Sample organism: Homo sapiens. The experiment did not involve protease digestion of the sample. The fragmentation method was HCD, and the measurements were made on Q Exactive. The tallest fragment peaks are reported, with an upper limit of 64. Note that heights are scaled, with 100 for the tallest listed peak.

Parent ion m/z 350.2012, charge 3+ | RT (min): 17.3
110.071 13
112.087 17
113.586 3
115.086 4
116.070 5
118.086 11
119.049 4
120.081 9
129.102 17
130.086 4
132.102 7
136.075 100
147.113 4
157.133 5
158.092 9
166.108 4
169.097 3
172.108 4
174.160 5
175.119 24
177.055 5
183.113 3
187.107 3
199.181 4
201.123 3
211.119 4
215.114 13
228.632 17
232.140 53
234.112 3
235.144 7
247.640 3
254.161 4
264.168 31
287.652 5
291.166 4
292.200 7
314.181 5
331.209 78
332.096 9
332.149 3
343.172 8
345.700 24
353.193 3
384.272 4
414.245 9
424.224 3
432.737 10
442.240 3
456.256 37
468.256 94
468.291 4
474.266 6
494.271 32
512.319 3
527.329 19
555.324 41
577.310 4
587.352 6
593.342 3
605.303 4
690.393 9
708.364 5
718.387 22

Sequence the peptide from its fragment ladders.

Precursor m/z 350.2012 at 3+ works out to 1047.582 Da neutral mass.

y series read C-terminus first; origin at water plus a proton (19.018):
y1 175.119: +156.101 = R
y2 232.140: +57.021 = G
y3 331.209: +99.069 = V
y4 494.271: +163.062 = Y
y5 593.342: +99.071 = V
y6 708.364: +115.022 = D
What is left from the last y ion to MH+: 340.23 = a stretch of undetermined residues

We read the b series from the N-terminus, starting from a proton (1.007):
b(n) 456.256: +455.249 = a stretch of undetermined residues
b(n) 555.324: +99.068 = V
b(n) 718.387: +163.063 = Y
Difference between MH+ less water and the last b ion: 312.19 = tentatively R + R

Partial sequence: [gap 340.23]DVYVGR.

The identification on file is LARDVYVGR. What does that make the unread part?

340.23: LAR, 340.222 by calculation
The peptide's calculated mass is 1047.583 Da.

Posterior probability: 99%
Assigned peaks: {"175.119": "y1", "232.140": "y2", "331.209": "y3", "166.108": "y3^2", "494.271": "y4", "247.640": "y4^2", "593.342": "y5", "708.364": "y6", "432.737": "y7^2", "468.256": "y8^2", "456.256": "b4", "228.632": "b4^2", "555.324": "b5", "718.387": "b6", "158.092": "y1-NH3", "215.114": "y2-NH3", "314.181": "y3-NH3", "424.224": "y7-NH3^2", "157.133": "a2", "527.329": "a5", "690.393": "a6", "343.172": "internal ARD", "442.240": "internal ARDV", "112.087": "immonium R-NH3", "136.075": "immonium Y"}